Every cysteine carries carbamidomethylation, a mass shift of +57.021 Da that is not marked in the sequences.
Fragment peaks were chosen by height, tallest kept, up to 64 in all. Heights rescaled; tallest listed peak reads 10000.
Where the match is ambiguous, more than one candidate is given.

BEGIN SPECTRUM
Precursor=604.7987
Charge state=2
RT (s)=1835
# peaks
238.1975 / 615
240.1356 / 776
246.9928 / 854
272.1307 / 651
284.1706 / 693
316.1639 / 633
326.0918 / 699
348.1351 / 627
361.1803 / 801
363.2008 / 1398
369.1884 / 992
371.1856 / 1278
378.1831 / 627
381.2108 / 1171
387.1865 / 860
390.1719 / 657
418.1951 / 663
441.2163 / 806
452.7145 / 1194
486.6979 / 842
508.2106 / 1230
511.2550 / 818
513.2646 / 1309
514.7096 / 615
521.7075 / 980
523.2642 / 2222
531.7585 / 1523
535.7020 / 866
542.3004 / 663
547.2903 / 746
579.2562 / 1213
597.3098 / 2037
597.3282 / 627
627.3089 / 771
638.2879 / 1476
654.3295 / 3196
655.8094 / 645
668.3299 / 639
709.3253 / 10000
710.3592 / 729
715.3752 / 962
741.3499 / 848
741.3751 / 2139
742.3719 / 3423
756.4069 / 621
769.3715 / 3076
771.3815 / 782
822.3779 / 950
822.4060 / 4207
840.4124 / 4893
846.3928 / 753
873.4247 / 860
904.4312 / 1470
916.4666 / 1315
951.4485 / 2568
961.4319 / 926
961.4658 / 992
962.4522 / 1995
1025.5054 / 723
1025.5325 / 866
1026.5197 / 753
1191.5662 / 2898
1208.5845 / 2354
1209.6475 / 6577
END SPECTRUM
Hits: {"EKEIADQYGR": 0.99}
Mods: none
Theoretical neutral mass: 1207.5833 Da
Precursor error: -0.4 ppm
Backbone bonds with an ion: 5 of 9
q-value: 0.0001
Protein: Uncharacterized transporter C3B8.04c (SPBC3B8.04c, O59712)
Protein positions: 81-90
Protein's organism: Schizosaccharomyces pombe
Measured neutral mass: 1207.583 Da
Labelled peaks: y4 (523.2642), y5 (638.2879), y6 (709.3253), y7 (822.4060), y8 (951.4485), b3 (387.1865), y9-17^2 (531.7585), b2-18 (240.1356), b6-18 (668.3299), p (1208.5845)
Likely co-fragmented peptide: FTGYSGPHSTR [z=2] - y3 (363.2008), y5 (597.3098), y6 (654.3295), y8 (904.4312)

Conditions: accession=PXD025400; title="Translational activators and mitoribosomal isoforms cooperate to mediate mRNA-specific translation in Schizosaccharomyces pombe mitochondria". The sample was obtained from Schizosaccharomyces pombe 927. Recorded for this sample: material: mitochondria; extract: anti-cMyc immunoprecipitate. The protein sample was treated with trypsin for digestion. Measured on timsTOF Pro.